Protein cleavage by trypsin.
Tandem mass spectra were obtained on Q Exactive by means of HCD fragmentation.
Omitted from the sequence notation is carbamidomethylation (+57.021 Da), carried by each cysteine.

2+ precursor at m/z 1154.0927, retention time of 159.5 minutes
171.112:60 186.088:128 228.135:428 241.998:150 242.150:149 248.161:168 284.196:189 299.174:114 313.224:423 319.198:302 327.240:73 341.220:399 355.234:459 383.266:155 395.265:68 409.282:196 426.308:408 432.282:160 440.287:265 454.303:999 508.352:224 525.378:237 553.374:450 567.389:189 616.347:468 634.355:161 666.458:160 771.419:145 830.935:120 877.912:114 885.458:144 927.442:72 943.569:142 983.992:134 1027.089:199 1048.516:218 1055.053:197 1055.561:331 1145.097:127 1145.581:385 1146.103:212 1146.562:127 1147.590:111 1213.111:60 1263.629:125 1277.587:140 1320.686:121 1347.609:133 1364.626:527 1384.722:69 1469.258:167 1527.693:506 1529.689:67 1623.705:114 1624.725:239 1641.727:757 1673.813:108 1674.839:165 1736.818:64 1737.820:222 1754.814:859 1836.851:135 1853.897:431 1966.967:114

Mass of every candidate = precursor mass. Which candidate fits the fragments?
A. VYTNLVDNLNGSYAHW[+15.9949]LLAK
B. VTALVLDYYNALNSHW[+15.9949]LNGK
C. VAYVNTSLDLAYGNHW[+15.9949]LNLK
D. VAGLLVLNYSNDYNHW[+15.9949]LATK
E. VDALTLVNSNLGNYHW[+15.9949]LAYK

D, that is, VAGLLVLNYSNDYNHW[+15.9949]LATK. Tally of matched b and y ions: 1 for A, 1 for B, 2 for C, 25 for D and 0 for E.

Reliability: highly likely, 90%
Peak labels: 171.11: b2 | 228.14: b3 | 242.15: int(AGL) | 248.16: y2 | 284.20: int(GLL) | 313.22: a4 | 319.20: y3 | 341.22: b4 | 355.23: int(AGLL) | 383.27: int(GLLV) | 426.31: a5 | 432.28: y4 | 440.29: int(LVLN) | 454.30: b5 | 525.38: a6 | 553.37: b6 | 616.35: y5-H2O | 634.36: y5 | 666.46: b7 | 771.42: y6 | 877.91: y14^2+ | 885.46: y7 | 927.44: y15^2+ | 943.57: b9 | 983.99: y16^2+ | 1048.52: y8 | 1145.10: precursor-H2O^2+ | 1145.58: precursor-NH3^2+ | 1277.59: y10 | 1347.61: y11-NH3 | 1364.63: y11 | 1527.69: y12 | 1623.71: y13-H2O | 1624.73: y13-NH3 | 1641.73: y13 | 1673.81: b15 | 1736.82: y14-H2O | 1754.81: y14 | 1836.85: y15-NH3 | 1853.90: y15 | 1966.97: y16